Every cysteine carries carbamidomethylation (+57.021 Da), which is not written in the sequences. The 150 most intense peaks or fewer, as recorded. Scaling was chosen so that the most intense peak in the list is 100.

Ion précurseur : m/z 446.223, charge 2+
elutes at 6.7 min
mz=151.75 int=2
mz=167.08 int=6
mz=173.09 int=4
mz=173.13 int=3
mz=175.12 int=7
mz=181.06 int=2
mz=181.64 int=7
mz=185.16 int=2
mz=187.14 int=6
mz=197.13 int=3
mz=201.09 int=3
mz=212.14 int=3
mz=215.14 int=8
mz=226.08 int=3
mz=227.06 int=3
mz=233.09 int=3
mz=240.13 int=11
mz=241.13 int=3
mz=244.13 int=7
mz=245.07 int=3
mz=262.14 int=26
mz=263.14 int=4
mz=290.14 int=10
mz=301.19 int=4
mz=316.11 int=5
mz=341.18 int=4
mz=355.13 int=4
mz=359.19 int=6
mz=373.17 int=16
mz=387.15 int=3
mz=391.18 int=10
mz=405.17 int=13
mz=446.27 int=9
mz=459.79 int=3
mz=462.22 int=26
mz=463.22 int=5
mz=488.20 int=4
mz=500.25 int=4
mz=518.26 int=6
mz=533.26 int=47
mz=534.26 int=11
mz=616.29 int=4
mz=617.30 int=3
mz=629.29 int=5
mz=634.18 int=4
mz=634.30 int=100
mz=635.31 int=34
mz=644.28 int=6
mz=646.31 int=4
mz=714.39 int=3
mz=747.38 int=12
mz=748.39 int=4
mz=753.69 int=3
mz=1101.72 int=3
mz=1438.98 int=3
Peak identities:
262.14: y2
391.18: y3
462.22: y4
533.26: y5
634.30: y6
747.38: y7
359.19: b4
244.13: y2-H2O
373.17: y3-H2O
616.29: y6-H2O
240.13: b3-H2O
341.18: b4-H2O
173.09: internal TA
187.14: internal IT-CO
197.13: internal IT-H2O
201.09: internal AE
215.14: internal IT
227.06: internal ED-H2O
245.07: internal ED
316.11: internal AED
387.15: internal AAED
263.14: y2 13C
463.22: y4 13C
534.26: y5 13C
617.30: y6-H2O 13C
635.31: y6 13C
Proposed sequence: GSITAAEDK
ID confidence: 0.99
PTMs: none | Chemical formula: C36H62N10O16 | Matched intensity: 73% | Backbone bonds with an ion: 6 of 8 | Protein's organism: Saccharomyces cerevisiae | Measured neutral mass: 890.431 Da | Residues whose order the peaks leave open: G1-S2, D8-K9

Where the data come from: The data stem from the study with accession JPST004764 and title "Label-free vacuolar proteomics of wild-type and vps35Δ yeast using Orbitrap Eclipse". Derived from Saccharomyces cerevisiae. Sample details: strain: BY4741; material: isolated vacuoles; genotype: vps35 deletion; time: stationary phase. Cleavage enzyme: trypsin. Recorded with HCD fragmentation (instrument: Orbitrap Eclipse).